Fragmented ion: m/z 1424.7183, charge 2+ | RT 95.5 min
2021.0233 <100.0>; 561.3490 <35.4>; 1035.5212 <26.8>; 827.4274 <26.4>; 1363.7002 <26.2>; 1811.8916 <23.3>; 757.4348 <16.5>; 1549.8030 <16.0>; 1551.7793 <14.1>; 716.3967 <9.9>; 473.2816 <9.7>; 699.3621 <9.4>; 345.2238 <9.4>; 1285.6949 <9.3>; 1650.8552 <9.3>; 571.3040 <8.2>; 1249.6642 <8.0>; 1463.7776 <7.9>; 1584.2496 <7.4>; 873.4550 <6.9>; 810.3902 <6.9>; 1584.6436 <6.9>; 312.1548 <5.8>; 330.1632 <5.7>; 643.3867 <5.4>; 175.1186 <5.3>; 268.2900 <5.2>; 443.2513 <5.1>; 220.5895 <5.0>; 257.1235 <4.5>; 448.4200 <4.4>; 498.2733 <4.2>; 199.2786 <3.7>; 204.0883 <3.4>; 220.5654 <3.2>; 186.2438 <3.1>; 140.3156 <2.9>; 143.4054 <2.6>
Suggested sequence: VTELQQQPLC[+57.0215]TSVNTIYDNAVQGLR isolated at M+1, 90%
PTMs: carbamidomethylation on C10
Formula: C121H199N35O42S
Theoretical neutral mass: 2846.4233 Da
Backbone bonds with an ion: 15 of 24
Source protein: Leucine-rich repeat-containing protein 59 (LRRC59, Q96AG4)
Position in protein: 268-292
Species: Homo sapiens
Interpreted peaks: [(175.1186, "y1"), (257.1235, "int QQ"), (312.1548, "b3-H2O"), (330.1632, "b3"), (345.2238, "y3"), (443.2513, "b4"), (473.2816, "y4"), (571.3040, "b5"), (643.3867, "y6"), (699.3621, "b6"), (757.4348, "y7"), (810.3902, "b7-NH3"), (827.4274, "b7"), (1035.5212, "y9"), (1249.6642, "y11"), (1363.7002, "y12"), (1549.8030, "y14"), (1650.8552, "y15"), (2021.0233, "y18")]

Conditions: The sample material stems from Homo sapiens. The proteins were cleaved with trypsin. Acquired with HCD fragmentation.